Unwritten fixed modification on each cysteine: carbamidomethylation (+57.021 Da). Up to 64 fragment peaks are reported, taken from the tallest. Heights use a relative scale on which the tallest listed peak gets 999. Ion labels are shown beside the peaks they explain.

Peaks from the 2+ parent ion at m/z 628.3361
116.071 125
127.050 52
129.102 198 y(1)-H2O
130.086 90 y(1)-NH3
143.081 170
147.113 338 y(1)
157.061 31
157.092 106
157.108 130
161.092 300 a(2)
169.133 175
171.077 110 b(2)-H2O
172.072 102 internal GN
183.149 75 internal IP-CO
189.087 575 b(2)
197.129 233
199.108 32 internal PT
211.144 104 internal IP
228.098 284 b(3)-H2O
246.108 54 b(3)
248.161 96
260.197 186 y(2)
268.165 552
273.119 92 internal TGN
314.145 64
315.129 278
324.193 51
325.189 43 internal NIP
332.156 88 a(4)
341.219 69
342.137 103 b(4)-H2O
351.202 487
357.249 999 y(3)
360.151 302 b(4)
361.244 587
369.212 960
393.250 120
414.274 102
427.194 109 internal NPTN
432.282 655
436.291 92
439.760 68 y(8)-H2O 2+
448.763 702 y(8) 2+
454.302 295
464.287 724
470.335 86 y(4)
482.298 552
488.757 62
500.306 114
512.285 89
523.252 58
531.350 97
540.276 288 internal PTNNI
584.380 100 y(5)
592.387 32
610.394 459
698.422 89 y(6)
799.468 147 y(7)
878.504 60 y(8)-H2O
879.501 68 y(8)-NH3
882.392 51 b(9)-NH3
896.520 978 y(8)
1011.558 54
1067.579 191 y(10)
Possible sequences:
1) STGNPTNNIPIK 0.99
Modified residues: none
Elemental formula: C53H90N16O19
Calculated monoisotopic mass: 1254.6568 Da
Mass error: +0.7 ppm
Matched intensity: 48%
Backbone bonds with an ion: 10 of 11
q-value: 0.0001

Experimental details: Sample from Psylliodes chrysocephalus. The sample: material: whole body, adult females (pool of 4). For digestion, trypsin was used. Which instrument and fragmentation? Q Exactive and HCD.